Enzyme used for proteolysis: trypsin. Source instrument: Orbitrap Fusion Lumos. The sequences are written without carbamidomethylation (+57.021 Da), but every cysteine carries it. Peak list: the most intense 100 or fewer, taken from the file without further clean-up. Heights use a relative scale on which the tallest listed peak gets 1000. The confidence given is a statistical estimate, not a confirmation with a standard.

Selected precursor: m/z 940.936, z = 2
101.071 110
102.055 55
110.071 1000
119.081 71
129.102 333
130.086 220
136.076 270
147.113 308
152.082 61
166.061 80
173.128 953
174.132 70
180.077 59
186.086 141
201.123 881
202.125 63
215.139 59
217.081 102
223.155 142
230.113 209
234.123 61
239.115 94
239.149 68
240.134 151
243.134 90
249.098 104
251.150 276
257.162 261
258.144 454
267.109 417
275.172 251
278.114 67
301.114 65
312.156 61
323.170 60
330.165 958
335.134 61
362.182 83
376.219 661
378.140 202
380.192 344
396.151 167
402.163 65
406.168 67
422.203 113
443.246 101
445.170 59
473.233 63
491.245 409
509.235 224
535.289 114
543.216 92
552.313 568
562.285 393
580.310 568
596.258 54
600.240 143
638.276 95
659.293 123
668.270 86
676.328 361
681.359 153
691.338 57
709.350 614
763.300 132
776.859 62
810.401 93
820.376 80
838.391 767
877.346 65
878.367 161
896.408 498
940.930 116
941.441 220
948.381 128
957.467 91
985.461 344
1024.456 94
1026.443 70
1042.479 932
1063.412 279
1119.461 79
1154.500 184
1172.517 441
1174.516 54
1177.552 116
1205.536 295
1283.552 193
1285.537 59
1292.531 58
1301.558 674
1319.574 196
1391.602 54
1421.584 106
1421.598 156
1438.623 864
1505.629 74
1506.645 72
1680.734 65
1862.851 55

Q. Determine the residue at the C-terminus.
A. Lysine (K)

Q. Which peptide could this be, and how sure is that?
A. SLELHEEFGYNADTQK
ID confidence: high

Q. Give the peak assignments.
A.
y1: 147.113
y2: 275.172
y3: 376.219
y4: 491.245
y5: 562.285
y6: 676.328
y8: 896.408
y10: 1172.517
y11: 1301.558
y12: 1438.623
y14: 1680.734
b2: 201.123
b3: 330.165
b4: 443.246
b5: 580.310
b6: 709.350
b7: 838.391
b8: 985.461
b9: 1042.479
b10: 1205.536
b11: 1319.574
y1-H2O: 129.102
y1-NH3: 130.086
y2-H2O: 257.162
y2-NH3: 258.144
y4-H2O: 473.233
y6-NH3: 659.293
y9-NH3: 1026.443
y10-H2O: 1154.500
y11-H2O: 1283.552
y12-NH3: 1421.598
b3-H2O: 312.156
b6-H2O: 691.338
b7-H2O: 820.376
a2: 173.128
a5: 552.313
a6: 681.359
a7: 810.401
a8: 957.467
a10: 1177.552
p²⁺: 940.930
internal-NA: 186.086
internal-LE-CO: 215.139
internal-DT: 217.081
internal-LH-CO: 223.155
internal-TQ: 230.113
internal-HE-CO: 239.115
internal-LE: 243.134
internal-HE-H2O: 249.098
internal-LH: 251.150
internal-HE: 267.109
internal-YN: 278.114
internal-NAD: 301.114
internal-GYN: 335.134
internal-ELH-H2O: 362.182
internal-HEE-H2O: 378.140
internal-ELH: 380.192
internal-HEE: 396.151
internal-NADT: 402.163
internal-GYNA: 406.168
internal-ELHE: 509.235
internal-HEEF: 543.216
immonium Q: 101.071
immonium E: 102.055
immonium H: 110.071
immonium Y: 136.076
a2 isotope: 174.132
b2 isotope: 202.125

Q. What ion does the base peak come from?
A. m/z: 110.071 | Ion: immonium H | Description: the immonium ion of histidine

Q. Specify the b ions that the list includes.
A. b2, b3, b4, b5, b6, b7, b8, b9, b10 and b11.

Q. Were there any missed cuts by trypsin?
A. Missed cleavages: none.

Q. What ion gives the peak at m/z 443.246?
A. The annotation at m/z 443.246 is b4, which stands for the first 4 residues (SLEL), charge 1+.